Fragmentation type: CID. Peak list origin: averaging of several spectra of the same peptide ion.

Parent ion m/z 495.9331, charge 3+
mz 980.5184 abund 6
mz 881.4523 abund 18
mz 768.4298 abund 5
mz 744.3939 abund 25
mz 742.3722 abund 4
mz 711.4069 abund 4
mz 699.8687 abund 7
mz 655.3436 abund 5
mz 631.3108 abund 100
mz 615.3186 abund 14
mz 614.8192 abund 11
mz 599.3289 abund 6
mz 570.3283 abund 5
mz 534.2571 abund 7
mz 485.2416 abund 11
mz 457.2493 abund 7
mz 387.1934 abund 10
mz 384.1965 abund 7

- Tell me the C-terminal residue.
  Arginine (R)

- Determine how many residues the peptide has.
  Number of residues: 13.

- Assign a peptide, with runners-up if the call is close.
  #1 SGLTFVHIPFPDR	secure, 99%

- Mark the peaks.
  y(5) = 631.31; y(6) = 744.39; y(7) = 881.45; y(10) 2+ M+1 = 615.32; y(10) 2+ = 614.82; internal TFVH = 485.24; y(3) = 387.19; y(12) 2+ = 699.87; y(4) = 534.26; internal FVH = 384.20; y(8) = 980.52; b(7) = 742.37

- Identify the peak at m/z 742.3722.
  The signal at m/z 742.3722 is annotated b(7): the first 7 residues (SGLTFVH), charge 1+.

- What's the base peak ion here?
  The peak at m/z 631.3108 is the ion y(5), which here means the last 5 residues (PFPDR), charge 1+.

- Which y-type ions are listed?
  y3, y4, y5, y6, y7, y8, y10 and y12.